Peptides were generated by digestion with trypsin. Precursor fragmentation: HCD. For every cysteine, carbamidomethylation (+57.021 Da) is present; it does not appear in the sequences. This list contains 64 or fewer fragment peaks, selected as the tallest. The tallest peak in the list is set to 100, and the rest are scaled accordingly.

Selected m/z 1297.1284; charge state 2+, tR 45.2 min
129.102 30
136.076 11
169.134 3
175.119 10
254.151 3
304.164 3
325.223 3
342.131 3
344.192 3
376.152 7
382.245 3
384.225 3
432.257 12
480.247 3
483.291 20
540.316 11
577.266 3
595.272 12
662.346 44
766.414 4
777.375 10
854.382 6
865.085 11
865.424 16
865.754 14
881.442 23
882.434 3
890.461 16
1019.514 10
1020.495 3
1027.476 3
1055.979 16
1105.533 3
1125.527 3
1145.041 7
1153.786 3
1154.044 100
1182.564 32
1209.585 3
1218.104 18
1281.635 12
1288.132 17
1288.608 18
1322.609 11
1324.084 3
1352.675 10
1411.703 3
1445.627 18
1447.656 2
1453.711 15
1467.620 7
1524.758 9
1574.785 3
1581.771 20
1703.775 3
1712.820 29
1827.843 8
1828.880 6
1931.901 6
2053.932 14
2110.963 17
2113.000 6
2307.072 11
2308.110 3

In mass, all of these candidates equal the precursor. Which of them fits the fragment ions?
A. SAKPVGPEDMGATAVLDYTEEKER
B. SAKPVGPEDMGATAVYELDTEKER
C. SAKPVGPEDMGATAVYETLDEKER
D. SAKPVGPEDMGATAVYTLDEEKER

The answer is B, SAKPVGPEDMGATAVYELDTEKER. Count of matched b and y ions: 25 for A, 31 for B, 28 for C and 26 for D.

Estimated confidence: 99%
What each peak is:
175.119	y1
304.164	y2
432.257	y3
662.346	y5
777.375	y6
890.461	y7
1019.514	y8
1182.564	y9
1281.635	y10
1352.675	y11
1453.711	y12
1524.758	y13
1581.771	y14
1712.820	y15
1827.843	y16
2053.932	y18
1027.476	y18^2+
2110.963	y19
1055.979	y19^2+
1105.533	y20^2+
2307.072	y21
1154.044	y21^2+
1218.104	y22^2+
384.225	b4
483.291	b5
540.316	b6
766.414	b8
881.442	b9
1411.703	b15
1703.775	b17
1931.901	b19
1145.041	y21-H2O^2+
1209.585	y22-NH3^2+
1288.132	p-H2O^2+
1288.608	p-NH3^2+
254.151	internal-PVG
325.223	internal-KPV
342.131	internal-PED
382.245	internal-KPVG
480.247	internal-PVGPE
595.272	internal-PVGPED
136.076	immonium Y